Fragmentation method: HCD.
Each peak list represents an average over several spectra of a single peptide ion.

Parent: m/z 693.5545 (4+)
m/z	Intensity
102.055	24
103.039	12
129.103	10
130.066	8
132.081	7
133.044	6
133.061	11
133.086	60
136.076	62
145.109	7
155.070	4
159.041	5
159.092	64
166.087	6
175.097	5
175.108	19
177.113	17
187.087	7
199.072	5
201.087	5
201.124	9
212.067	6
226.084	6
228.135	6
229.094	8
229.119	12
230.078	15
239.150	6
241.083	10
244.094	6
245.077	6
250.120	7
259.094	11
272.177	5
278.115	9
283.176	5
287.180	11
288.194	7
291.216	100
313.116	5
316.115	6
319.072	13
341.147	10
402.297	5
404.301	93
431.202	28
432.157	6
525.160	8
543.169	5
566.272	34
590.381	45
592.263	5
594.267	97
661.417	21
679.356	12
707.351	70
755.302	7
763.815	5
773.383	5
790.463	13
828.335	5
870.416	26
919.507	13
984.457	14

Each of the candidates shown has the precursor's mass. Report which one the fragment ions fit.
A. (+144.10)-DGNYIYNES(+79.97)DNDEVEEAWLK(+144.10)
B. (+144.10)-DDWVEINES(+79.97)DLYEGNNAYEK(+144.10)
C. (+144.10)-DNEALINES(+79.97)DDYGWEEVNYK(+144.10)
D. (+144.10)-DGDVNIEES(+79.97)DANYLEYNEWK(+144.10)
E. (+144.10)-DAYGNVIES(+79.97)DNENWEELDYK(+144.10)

(+144.10)-DGNYIYNES(+79.97)DNDEVEEAWLK(+144.10), listed as A. Counting the matched b and y ions gives 11 for A, 1 for B, 1 for C, 2 for D and 1 for E.

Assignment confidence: almost certain
Interpreted peaks: 291.216 = y(1)+, 404.301 = y(2)+, 590.381 = y(3)+, 661.417 = y(4)+, 790.463 = y(5)+, 919.507 = y(6)+, 431.202 = b(3)+, 594.267 = b(4)+, 707.351 = b(5)+, 870.416 = b(6)+, 984.457 = b(7)+, 287.180 = y(3)-NH3++, 566.272 = a(4)+, 679.356 = a(5)+, 201.087 = internal EA, 201.124 = internal EV-CO, 226.084 = internal NE-H2O, 229.119 = internal EV, 230.078 = internal DN, 241.083 = internal EE-H2O, 244.094 = internal NE, 245.077 = internal DE, 250.120 = internal NY-CO, 259.094 = internal EE, 278.115 = internal NY, 102.055 = Imm-E, 136.076 = Imm-Y, 159.092 = Imm-W, 145.109 = tag ion